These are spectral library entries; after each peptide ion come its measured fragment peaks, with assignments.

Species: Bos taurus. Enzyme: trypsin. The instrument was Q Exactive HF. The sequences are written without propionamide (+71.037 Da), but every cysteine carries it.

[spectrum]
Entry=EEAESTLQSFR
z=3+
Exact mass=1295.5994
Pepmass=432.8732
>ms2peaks
98.984 0.08
101.071 0.19 "imm Q"
102.055 0.17 "a1"
110.071 0.03
120.081 0.23 "imm F"
125.071 0.03
129.066 0.05
129.102 0.03
130.050 0.02
136.076 0.03
143.082 0.02
147.112 0.03
155.081 0.04
157.133 0.17
158.092 0.05 "y1-NH3"
161.092 0.03
170.093 0.02
171.076 0.11
173.092 0.08 "internal EA-CO"
175.119 0.37 "y1"
180.404 0.02
183.077 0.04 "internal EA-H2O"
185.128 0.08
185.164 0.15
187.143 0.03
195.076 0.07
197.128 0.05
198.087 0.04
199.071 0.06
201.086 0.36 "internal EA"
205.114 0.03 "y3++"
207.113 0.06 "internal SF-CO"
213.087 0.10
213.136 0.04
213.160 0.08
222.833 0.02
231.097 0.05 "a2"
235.109 0.03 "internal SF"
241.082 0.14 "b2-H2O"
259.093 0.08 "b2"
260.137 0.12 "y4-H2O++"
262.157 0.02
270.108 0.05 "internal AES-H2O"
282.109 0.03
284.123 0.05
288.118 0.03 "internal AES"
297.112 0.05
300.119 0.03
305.161 0.06 "y2-NH3"
306.120 0.04
312.117 0.24 "b3-H2O"
322.185 0.12 "y2"
327.189 0.07
330.130 0.11 "b3"
341.703 0.06
342.125 0.03
353.145 0.03
371.158 0.04
383.731 0.09
391.210 0.04 "y3-H2O"
392.186 0.03
398.247 0.04
399.149 0.03
409.218 0.59 "y3"
412.131 0.03
413.162 0.04
425.262 0.12
441.162 0.13 "b4-H2O"
459.171 0.07 "b4"
464.173 0.03
483.171 0.03
485.793 0.03
500.198 0.03
502.241 0.03
519.268 0.16 "y4-H2O"
520.252 0.36 "y4-NH3"
528.195 0.03 "b5-H2O"
537.277 1.00 "y4"
537.359 0.02
540.285 0.11
595.370 0.05
597.635 0.03
610.406 0.04
611.234 0.06
611.398 0.03
629.240 0.05 "b6-H2O"
633.343 0.03 "y5-NH3"
647.237 0.02
650.362 0.17 "y5"
653.369 0.24
682.398 0.26
766.458 0.05
838.443 0.03 "y7"
1329.013 0.03
Confidence in the match: 0.99

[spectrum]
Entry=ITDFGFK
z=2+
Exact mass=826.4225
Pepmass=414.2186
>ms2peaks
68.424 0.03
69.070 0.03
70.066 0.05
72.081 0.08
74.060 0.03 "imm T"
74.373 0.02
81.615 0.02
84.081 0.06 "imm K-NH3"
86.097 1.00 "imm L/I"
110.072 0.03
129.102 0.07 "y1-H2O"
130.086 0.03 "y1-NH3"
133.802 0.03
142.122 0.04
143.044 0.03
147.113 0.07 "y1"
156.989 0.02
175.118 0.04
187.144 0.11 "a2"
199.180 0.07
204.134 0.03
212.955 0.06
212.979 0.06
215.140 0.03 "b2"
227.176 0.06
246.180 0.05
274.119 0.06
294.179 0.04 "y2"
303.561 0.05
319.160 0.04
351.203 0.05 "y3"
432.220 0.03
498.271 0.07 "y4"
602.347 0.03
613.294 0.08 "y5"
714.349 0.13 "y6"
Confidence in the match: 0.99

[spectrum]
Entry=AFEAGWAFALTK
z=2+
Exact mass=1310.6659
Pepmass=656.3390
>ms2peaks
102.055 0.06 "imm E"
102.683 0.04
110.071 0.07
112.936 0.04
120.081 0.68 "imm F"
125.472 0.04
125.887 0.03
129.065 0.04 "internal AG"
129.102 0.16 "y1-H2O"
130.086 0.04 "y1-NH3"
133.062 0.04
136.076 0.10
147.113 0.10 "y1"
159.092 0.12 "imm W"
169.061 0.04
173.092 0.06 "internal EA-CO"
175.119 0.10
183.149 0.10
191.118 1.00 "a2"
201.087 0.05 "internal EA"
211.144 0.07
212.961 0.08
212.980 0.08
219.112 0.67 "b2"
241.081 0.04
244.107 0.04 "internal GW"
248.160 0.21 "y2"
249.121 0.06 "internal FE-CO"
255.146 0.05
270.256 0.05
272.171 0.09
277.119 0.12 "internal FE"
285.449 0.04
290.148 0.06 "internal AFA"
303.565 0.07
348.154 0.21 "b3"
361.243 0.16 "y3"
398.185 0.07
426.179 0.09
432.280 0.11 "y4"
497.216 0.05
579.348 0.19 "y5"
601.326 0.05
634.297 0.06
650.387 0.26 "y6"
836.463 0.10 "y7"
873.476 0.05
874.478 0.06
893.486 0.35 "y8"
964.523 0.31 "y9"
1093.574 0.23 "y10"
Confidence in the match: 0.99